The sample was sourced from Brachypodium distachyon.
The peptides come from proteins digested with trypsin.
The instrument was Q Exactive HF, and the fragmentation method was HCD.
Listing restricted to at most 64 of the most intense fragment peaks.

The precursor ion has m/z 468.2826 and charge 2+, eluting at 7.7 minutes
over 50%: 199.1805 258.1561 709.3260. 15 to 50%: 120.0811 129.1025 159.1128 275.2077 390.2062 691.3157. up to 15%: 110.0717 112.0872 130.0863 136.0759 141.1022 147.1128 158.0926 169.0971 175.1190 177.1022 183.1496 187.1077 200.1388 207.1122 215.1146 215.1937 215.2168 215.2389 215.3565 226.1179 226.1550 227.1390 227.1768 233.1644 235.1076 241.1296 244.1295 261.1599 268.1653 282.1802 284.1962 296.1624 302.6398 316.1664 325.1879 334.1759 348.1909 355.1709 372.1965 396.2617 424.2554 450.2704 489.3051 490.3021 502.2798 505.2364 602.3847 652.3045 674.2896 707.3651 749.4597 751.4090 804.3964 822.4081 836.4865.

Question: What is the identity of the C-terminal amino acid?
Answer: Lysine, K.

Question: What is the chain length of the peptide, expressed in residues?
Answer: It contains 8 residues.

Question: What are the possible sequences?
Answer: VSFLVDKK (99%)

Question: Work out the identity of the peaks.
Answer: [(120.0811, "immonium F"), (129.1025, "y1-H2O"), (130.0863, "y1-NH3"), (147.1128, "y1"), (159.1128, "a2"), (169.0971, "b2-H2O"), (187.1077, "b2"), (275.2077, "y2"), (316.1664, "b3-H2O"), (334.1759, "b3"), (348.1909, "int. SFL"), (489.3051, "y4"), (602.3847, "y5"), (749.4597, "y6"), (836.4865, "y7")]
Another precursor seems to contribute: IIGFDNTR [z=2] - y1 175.1190, b2 227.1768, b3 284.1962, y3 390.2062, y4 505.2364, y5 652.3045, y6 709.3260, y7 822.4081